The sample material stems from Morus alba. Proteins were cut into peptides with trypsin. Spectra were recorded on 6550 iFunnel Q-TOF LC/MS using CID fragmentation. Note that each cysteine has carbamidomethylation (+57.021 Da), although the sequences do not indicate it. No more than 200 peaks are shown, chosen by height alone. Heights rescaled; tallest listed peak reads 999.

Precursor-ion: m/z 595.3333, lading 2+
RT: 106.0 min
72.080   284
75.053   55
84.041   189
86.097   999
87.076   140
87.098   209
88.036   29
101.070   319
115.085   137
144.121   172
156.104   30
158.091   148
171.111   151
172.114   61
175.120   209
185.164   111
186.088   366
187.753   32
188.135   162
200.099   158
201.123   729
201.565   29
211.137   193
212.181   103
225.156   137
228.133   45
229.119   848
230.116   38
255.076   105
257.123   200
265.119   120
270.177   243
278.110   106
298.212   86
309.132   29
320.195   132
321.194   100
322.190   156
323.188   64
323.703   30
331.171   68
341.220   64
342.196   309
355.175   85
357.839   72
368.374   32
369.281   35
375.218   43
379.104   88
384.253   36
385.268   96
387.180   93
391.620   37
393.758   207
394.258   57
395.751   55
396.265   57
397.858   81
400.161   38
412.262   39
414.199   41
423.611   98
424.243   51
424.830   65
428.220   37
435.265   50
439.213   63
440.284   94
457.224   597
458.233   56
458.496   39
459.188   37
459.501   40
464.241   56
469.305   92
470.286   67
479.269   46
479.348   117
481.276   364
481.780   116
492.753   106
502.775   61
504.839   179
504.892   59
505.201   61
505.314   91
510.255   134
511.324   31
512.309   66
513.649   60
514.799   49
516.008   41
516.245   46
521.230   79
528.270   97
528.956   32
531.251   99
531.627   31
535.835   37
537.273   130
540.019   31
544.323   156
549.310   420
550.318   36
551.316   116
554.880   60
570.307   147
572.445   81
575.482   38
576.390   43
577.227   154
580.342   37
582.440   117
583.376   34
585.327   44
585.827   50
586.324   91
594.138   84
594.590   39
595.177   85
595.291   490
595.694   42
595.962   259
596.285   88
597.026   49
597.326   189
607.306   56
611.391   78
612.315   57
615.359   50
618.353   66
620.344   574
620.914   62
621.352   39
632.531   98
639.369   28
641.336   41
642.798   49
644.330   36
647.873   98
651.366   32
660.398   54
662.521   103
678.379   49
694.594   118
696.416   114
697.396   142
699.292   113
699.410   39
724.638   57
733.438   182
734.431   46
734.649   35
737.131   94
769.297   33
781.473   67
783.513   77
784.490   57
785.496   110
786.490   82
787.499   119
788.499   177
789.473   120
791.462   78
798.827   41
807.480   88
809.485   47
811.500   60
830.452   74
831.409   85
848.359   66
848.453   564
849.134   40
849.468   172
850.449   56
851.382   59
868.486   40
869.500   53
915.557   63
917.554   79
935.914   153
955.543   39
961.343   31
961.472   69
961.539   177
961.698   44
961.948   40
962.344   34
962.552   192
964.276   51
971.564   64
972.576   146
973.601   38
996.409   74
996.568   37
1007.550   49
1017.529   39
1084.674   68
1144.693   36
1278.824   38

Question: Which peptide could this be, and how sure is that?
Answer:
1. DILDIANIFR	near certain

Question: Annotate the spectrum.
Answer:
m/z 86.097: L/I immonium
m/z 158.091: y1-17
m/z 175.120: y1
m/z 201.123: a2
m/z 229.119: b2
m/z 322.190: y2
m/z 342.196: b3
m/z 435.265: y3
m/z 439.213: b4-18
m/z 457.224: b4
m/z 481.276: y8(2+)
m/z 481.780: y8(2+) isotope
m/z 549.310: y4
m/z 550.318: y4 isotope
m/z 570.307: b5
m/z 586.324: prec-18(2+)
m/z 620.344: y5
m/z 621.352: y5 isotope
m/z 641.336: b6
m/z 733.438: y6
m/z 830.452: y7-18
m/z 848.453: y7
m/z 850.449: b8-18
m/z 868.486: b8
m/z 961.539: y8

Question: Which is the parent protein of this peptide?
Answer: Acetolactate synthase small subunit (L484_020364, W9RQN9, Morus notabilis), residues 334 to 343.

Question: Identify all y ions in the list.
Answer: y1, y2, y3, y4, y5, y6, y7 and y8.

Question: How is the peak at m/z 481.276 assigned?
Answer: Peak at m/z 481.276, assigned y8(2+): the last 8 residues (LDIANIFR), charge 2+.

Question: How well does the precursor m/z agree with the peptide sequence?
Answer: The mass error is +1.5 ppm, as the calculated m/z is 595.3324.